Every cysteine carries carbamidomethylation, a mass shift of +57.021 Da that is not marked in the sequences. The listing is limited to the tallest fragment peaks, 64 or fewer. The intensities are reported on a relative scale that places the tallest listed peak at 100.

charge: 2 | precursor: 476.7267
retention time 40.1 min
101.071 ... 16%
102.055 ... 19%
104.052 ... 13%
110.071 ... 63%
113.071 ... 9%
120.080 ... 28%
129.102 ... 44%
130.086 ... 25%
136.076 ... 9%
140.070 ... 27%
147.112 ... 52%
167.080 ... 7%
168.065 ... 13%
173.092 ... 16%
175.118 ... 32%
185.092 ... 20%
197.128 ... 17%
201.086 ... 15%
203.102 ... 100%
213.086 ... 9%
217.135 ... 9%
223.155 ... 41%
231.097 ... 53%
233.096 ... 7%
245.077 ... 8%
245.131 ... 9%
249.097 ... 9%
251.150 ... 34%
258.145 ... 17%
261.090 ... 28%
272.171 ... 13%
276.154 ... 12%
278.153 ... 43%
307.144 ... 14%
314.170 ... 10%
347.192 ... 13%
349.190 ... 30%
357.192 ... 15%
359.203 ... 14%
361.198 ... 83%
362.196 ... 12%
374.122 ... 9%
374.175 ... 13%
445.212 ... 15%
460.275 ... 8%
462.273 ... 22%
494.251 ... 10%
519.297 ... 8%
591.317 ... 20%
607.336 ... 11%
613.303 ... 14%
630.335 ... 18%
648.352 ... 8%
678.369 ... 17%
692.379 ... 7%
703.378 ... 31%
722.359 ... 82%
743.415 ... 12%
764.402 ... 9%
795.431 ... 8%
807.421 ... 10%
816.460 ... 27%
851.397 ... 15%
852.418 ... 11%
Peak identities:
102.055	imm(E)
104.052	imm(M)
129.102	y1-H2O
130.086	y1-NH3
147.112	y1
203.102	a2
213.086	b2-H2O
231.097	b2
278.153	y2
314.170	internal EIA
349.190	y3
374.175	internal MEI
445.212	internal MEIA
462.273	y4
591.317	y5
722.359	y6
851.397	y7
Leading candidate: TEMEIAMK (99%)
Monoisotopic mass: 951.4405 Da; Precursor error: -1.8 ppm; Cleavages seen: 7 of 7; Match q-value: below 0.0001; Source protein: RUN and FYVE domain-containing protein 1 (RUFY1, Q96T51); Location: 429-436; Protein's organism: Homo sapiens; Stretches of unproven order: none

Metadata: The sample material stems from Homo sapiens. Conditions of this sample: material: retinal pigment epithelium, organelle-enriched fraction; clinical group: early AMD (Minnesota Grading System stage 2). Proteins were proteolysed with trypsin. The peptides were measured on Orbitrap Fusion Lumos.